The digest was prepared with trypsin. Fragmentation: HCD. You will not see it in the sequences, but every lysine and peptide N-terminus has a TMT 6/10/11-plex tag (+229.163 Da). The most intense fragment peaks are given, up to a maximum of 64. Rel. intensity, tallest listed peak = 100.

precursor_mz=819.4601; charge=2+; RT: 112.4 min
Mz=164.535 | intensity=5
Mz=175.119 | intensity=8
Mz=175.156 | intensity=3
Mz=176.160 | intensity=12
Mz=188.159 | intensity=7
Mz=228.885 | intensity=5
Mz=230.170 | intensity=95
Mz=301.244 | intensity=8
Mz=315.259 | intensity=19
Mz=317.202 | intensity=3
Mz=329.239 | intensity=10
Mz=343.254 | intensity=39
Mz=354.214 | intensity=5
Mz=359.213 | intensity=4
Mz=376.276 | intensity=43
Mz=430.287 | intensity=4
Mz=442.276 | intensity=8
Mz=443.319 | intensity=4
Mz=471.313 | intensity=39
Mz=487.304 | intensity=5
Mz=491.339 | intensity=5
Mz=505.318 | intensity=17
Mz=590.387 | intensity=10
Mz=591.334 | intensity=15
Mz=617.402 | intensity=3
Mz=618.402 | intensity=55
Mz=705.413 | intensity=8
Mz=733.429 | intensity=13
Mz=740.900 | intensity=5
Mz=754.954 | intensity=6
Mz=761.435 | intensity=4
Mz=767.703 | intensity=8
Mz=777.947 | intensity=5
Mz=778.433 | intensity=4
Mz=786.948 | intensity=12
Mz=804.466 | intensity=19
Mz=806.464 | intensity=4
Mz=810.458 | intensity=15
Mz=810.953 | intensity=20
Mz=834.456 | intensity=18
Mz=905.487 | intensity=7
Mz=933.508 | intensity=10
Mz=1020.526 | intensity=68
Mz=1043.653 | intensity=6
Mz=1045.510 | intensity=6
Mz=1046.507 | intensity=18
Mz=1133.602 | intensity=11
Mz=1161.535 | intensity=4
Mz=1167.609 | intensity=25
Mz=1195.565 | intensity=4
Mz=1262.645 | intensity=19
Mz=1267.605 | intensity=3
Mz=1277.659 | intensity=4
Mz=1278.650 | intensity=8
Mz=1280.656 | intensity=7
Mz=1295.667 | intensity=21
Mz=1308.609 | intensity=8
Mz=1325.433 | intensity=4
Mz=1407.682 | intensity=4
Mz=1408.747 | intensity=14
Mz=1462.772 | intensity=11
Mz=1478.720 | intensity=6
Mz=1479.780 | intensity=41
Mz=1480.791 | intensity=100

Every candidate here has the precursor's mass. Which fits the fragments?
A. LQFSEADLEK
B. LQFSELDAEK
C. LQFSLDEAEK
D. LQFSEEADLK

Answer: A
The b and y ion matches total 16 for A, 13 for B, 11 for C and 11 for D.

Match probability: 0.98
Identified fragments: y1 = 376.276; y2 = 505.318; y3 = 618.402; y4 = 733.429; y5 = 804.466; y6 = 933.508; y8 = 1167.609; y9 = 1295.667; b1 = 343.254; b2 = 471.313; b4 = 705.413; b5 = 834.456; b6 = 905.487; b7 = 1020.526; b8 = 1133.602; b9 = 1262.645; y2-H2O = 487.304; y9-H2O = 1277.659; y9-NH3 = 1278.650; a1 = 315.259; a2 = 443.319; a3 = 590.387; a5 = 806.464; precursor-H2O(2+) = 810.458; precursor-NH3(2+) = 810.953; intact tag = 230.170